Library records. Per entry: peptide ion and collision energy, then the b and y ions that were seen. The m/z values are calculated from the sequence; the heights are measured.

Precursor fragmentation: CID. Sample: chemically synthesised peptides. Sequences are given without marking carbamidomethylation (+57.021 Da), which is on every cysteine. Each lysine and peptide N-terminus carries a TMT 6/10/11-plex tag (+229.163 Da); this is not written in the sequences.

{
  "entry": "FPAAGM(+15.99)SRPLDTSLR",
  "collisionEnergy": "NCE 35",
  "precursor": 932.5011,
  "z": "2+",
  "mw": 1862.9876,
  "ms2": [[377.239,7,"b(1)"],[476.283,100,"y(4)"],[694.863,4,"b(11)^2+"],[744.385,11,"y(14)^2+"],[801.446,14,"y(7)"],[845.445,7,"b(14)^2+"],[1044.580,4,"y(9)"],[1063.556,7,"b(8)"],[1319.674,4,"y(12)"],[1388.719,82,"b(11)"],[1487.763,7,"y(14)"],[1689.883,7,"b(14)"]]
}

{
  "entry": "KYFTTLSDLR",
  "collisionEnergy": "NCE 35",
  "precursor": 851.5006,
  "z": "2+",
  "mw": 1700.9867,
  "ms2": [[288.203,59,"y(2)"],[550.331,3,"b(5)^2+"],[558.290,1,"y(9)^2+"],[587.428,20,"b(1)"],[603.346,4,"y(5)"],[606.873,4,"b(6)^2+"],[650.389,1,"b(7)^2+"],[704.394,5,"y(6)"],[707.903,51,"b(8)^2+"],[750.491,8,"b(2)"],[764.445,21,"b(9)^2+"],[805.441,7,"y(7)"],[897.560,5,"b(3)"],[952.510,4,"y(8)"],[998.608,5,"b(4)"],[1099.655,5,"b(5)"],[1115.573,13,"y(9)"],[1212.739,7,"b(6)"],[1299.771,4,"b(7)"],[1414.798,100,"b(8)"],[1527.882,8,"b(9)"]]
}

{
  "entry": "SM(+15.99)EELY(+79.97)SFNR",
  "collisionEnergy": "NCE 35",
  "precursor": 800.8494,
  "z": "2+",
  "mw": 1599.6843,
  "ms2": [[289.162,34,"y(2)"],[317.202,30,"b(1)"],[383.650,3,"y(5)^2+"],[436.230,15,"y(3)"],[464.238,13,"b(2)"],[523.262,43,"y(4)"],[593.280,48,"b(3)"],[642.752,2,"y(9)^2+"],[722.323,88,"b(4)"],[766.292,38,"y(5)"],[835.407,38,"b(5)"],[879.376,100,"y(6)"],[1008.419,14,"y(7)"],[1078.437,47,"b(6)"],[1137.461,23,"y(8)"],[1165.469,13,"b(7)"],[1284.497,25,"y(9)"],[1312.537,23,"b(8)"],[1426.580,43,"b(9)"]]
}

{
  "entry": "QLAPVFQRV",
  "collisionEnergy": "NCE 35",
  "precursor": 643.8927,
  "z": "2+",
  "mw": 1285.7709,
  "ms2": [[274.187,2,"y(2)"],[358.229,61,"b(1)"],[402.246,5,"y(3)"],[471.313,50,"b(2)"],[542.350,100,"b(3)"],[549.314,6,"y(4)"],[585.353,87,"b(8)^2+"],[738.471,46,"b(5)"],[745.436,78,"y(6)"],[816.473,54,"y(7)"],[885.540,23,"b(6)"],[929.557,58,"y(8)"],[1013.598,13,"b(7)"]]
}

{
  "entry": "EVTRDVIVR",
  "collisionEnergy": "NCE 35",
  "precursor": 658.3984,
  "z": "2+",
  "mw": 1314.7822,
  "ms2": [[274.187,3,"y(2)"],[358.219,2,"b(4)^2+"],[359.213,12,"b(1)"],[387.271,3,"y(3)"],[415.732,8,"b(5)^2+"],[458.281,4,"b(2)"],[465.266,3,"b(6)^2+"],[479.296,27,"y(8)^2+"],[486.340,100,"y(4)"],[521.808,9,"b(7)^2+"],[559.329,4,"b(3)"],[571.343,23,"b(8)^2+"],[601.367,21,"y(5)"],[715.430,10,"b(4)"],[757.468,2,"y(6)"],[830.457,91,"b(5)"],[858.516,2,"y(7)"],[929.525,3,"b(6)"],[957.584,7,"y(8)"],[1042.609,9,"b(7)"],[1141.678,45,"b(8)"]]
}

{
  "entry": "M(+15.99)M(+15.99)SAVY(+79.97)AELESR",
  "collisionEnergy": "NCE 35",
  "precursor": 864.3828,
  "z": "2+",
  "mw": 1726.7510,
  "ms2": [[262.151,35,"y(2)"],[352.682,1,"y(6)^2+"],[377.206,21,"b(1)"],[391.194,26,"y(3)"],[474.197,11,"y(7)^2+"],[504.278,100,"y(4)"],[523.731,3,"y(8)^2+"],[524.241,19,"b(2)"],[559.250,14,"y(9)^2+"],[602.766,7,"y(10)^2+"],[611.273,28,"b(3)"],[633.320,22,"y(5)"],[676.284,4,"y(11)^2+"],[682.310,19,"b(4)"],[704.357,42,"y(6)"],[781.379,29,"b(5)"],[947.387,35,"y(7)"],[1024.408,25,"b(6)"],[1046.455,38,"y(8)"],[1095.445,9,"b(7)"],[1117.493,39,"y(9)"],[1204.525,53,"y(10)"],[1224.488,73,"b(8)"],[1337.572,25,"b(9)"],[1351.560,37,"y(11)"],[1466.615,53,"b(10)"],[1553.647,16,"b(11)"]]
}

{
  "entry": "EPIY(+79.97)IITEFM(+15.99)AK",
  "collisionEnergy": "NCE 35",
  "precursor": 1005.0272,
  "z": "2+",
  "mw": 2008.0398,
  "ms2": [[359.213,90,"b(1)"],[376.276,52,"y(1)"],[447.313,19,"y(2)"],[456.266,8,"b(2)"],[486.257,15,"y(6)^2+"],[542.799,3,"y(7)^2+"],[569.350,14,"b(3)"],[594.348,9,"y(3)"],[599.341,32,"y(8)^2+"],[720.856,9,"y(9)^2+"],[741.417,47,"y(4)"],[777.398,16,"y(10)^2+"],[812.379,22,"b(4)"],[825.924,36,"y(11)^2+"],[870.459,52,"y(5)"],[925.463,78,"b(5)"],[971.507,71,"y(6)"],[1038.547,38,"b(6)"],[1084.591,27,"y(7)"],[1139.595,11,"b(7)"],[1197.675,18,"y(8)"],[1268.638,38,"b(8)"],[1415.706,20,"b(9)"],[1440.705,9,"y(9)"],[1553.789,11,"y(10)"],[1562.741,12,"b(10)"],[1633.779,26,"b(11)"],[1650.842,100,"y(11)"]]
}

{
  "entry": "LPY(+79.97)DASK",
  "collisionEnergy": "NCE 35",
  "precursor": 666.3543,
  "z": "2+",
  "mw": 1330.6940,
  "ms2": [[343.254,59,"b(1)"],[376.276,13,"y(1)"],[440.307,3,"b(2)"],[463.308,5,"y(2)"],[495.231,14,"y(6)^2+"],[534.345,36,"y(3)"],[649.372,13,"y(4)"],[798.364,29,"b(4)"],[869.401,3,"b(5)"],[892.401,4,"y(5)"],[956.433,3,"b(6)"],[989.454,100,"y(6)"]]
}

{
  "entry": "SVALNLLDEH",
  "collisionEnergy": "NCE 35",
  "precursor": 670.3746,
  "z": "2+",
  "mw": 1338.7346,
  "ms2": [[285.119,16,"y(2)"],[317.202,4,"b(1)"],[400.146,24,"y(3)"],[416.271,6,"b(2)"],[487.308,18,"b(3)"],[513.230,13,"y(4)"],[600.392,24,"b(4)"],[626.314,8,"y(5)"],[714.435,46,"b(5)"],[740.357,6,"y(6)"],[827.519,52,"b(6)"],[853.441,4,"y(7)"],[924.479,5,"y(8)"],[940.603,47,"b(7)"],[1023.547,2,"y(9)"],[1055.630,94,"b(8)"],[1184.672,100,"b(9)"]]
}

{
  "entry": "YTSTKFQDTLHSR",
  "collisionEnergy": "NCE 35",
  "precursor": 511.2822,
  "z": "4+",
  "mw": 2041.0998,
  "ms2": [[171.436,1,"y(4)^3+"],[175.119,10,"y(1)"],[200.109,10,"y(3)^2+"],[256.651,3,"y(4)^2+"],[262.151,13,"y(2)"],[286.147,2,"y(7)^3+"],[307.174,16,"y(5)^2+"],[335.170,2,"y(8)^3+"],[364.688,6,"y(6)^2+"],[393.234,6,"b(1)"],[399.210,55,"y(3)"],[428.717,5,"y(7)^2+"],[454.256,21,"y(9)^3+"],[487.939,14,"y(10)^3+"],[494.281,19,"b(2)"],[502.251,37,"y(8)^2+"],[516.949,2,"y(11)^3+"],[520.313,100,"b(5)^2+"],[550.632,3,"y(12)^3+"],[581.313,9,"b(3)"],[593.847,34,"b(6)^2+"],[594.326,40,"b(11)^3+"],[613.342,22,"y(5)"],[623.337,16,"b(12)^3+"],[657.877,30,"b(7)^2+"],[680.880,19,"y(9)^2+"],[682.361,6,"b(4)"],[715.390,66,"b(8)^2+"],[728.369,26,"y(6)"],[731.404,3,"y(10)^2+"],[765.914,31,"b(9)^2+"],[774.920,4,"y(11)^2+"],[822.456,14,"b(10)^2+"],[856.427,5,"y(7)"],[1003.496,1,"y(8)"]]
}

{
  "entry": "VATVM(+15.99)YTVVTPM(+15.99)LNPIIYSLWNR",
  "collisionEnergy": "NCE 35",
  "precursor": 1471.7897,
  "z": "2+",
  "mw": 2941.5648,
  "ms2": [[501.323,9,"b(3)"],[588.325,6,"y(4)"],[600.392,17,"b(4)"],[675.357,9,"y(5)"],[747.427,11,"b(5)"],[838.421,20,"y(6)"],[910.491,11,"b(6)"],[951.505,14,"y(7)"],[1011.538,20,"b(7)"],[1064.589,6,"y(8)"],[1110.607,34,"b(8)"],[1161.641,34,"y(9)"],[1172.097,3,"y(19)^2+"],[1209.675,63,"b(9)"],[1272.156,3,"y(21)^2+"],[1275.684,23,"y(10)"],[1307.674,3,"y(22)^2+"],[1310.723,51,"b(10)"],[1388.769,9,"y(11)"],[1407.776,100,"b(11)"],[1554.811,6,"b(12)"],[1632.857,57,"y(13)"],[1667.895,9,"b(13)"],[1733.904,49,"y(14)"],[1781.938,6,"b(14)"],[1832.973,31,"y(15)"],[1932.041,9,"y(16)"]]
}

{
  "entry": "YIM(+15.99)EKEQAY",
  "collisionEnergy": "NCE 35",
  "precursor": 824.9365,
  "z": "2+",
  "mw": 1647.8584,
  "ms2": [[381.177,1,"y(3)"],[393.234,35,"b(1)"],[506.318,33,"b(2)"],[570.330,11,"b(5)^2+"],[572.281,1,"y(7)^2+"],[634.852,45,"b(6)^2+"],[653.353,17,"b(3)"],[698.881,97,"b(7)^2+"],[734.400,100,"b(8)^2+"],[782.396,15,"b(4)"],[867.477,36,"y(5)"],[996.520,15,"y(6)"],[1139.653,3,"b(5)"],[1143.555,18,"y(7)"],[1256.639,16,"y(8)"],[1268.696,3,"b(6)"]]
}